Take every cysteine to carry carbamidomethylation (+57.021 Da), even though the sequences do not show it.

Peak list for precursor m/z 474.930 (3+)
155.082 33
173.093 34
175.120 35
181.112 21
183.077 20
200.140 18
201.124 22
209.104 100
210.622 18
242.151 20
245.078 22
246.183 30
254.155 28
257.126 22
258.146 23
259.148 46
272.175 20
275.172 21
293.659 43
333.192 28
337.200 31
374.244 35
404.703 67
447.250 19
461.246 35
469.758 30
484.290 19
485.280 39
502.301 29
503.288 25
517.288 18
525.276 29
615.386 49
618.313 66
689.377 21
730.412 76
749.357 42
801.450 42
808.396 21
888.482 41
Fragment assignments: 246.183: y2 +VK; 374.244: y3 +Q; 502.301: y4 +Q; 615.386: y5 +L; 730.412: y6 +D; 801.450: y7 +A; 888.482: y8 +S; 209.104: b2 +HA; 337.200: b3 +K; 808.396: b8; 404.703: b8^2; 461.246: b9^2 +L; 525.276: b10^2 +Q; 484.290: y4-H2O; 485.280: y4-NH3; 517.288: b5-H2O; 259.148: b5-H2O^2; 181.112: a2; 200.140: int. AK; 242.151: int. LQ; 257.126: int. QQ
Sequences that fit:
1. HAKPTSADLQQVK - high
Monoisotopic mass: 1421.7627 Da; Bonds covered: 9 of 12; Measured neutral mass: 1421.768 Da; Order not fixed by the main ion series: H1-A2, P4-T5, V12-K13

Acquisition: The sample originates from Bombyx mori. Conditions of this sample: material: whole animal; time: pupa, day 3 post-pupation; stage: pupa. The digest was prepared with trypsin. Peptides were fragmented with HCD and the spectra were recorded on Orbitrap Exploris 480.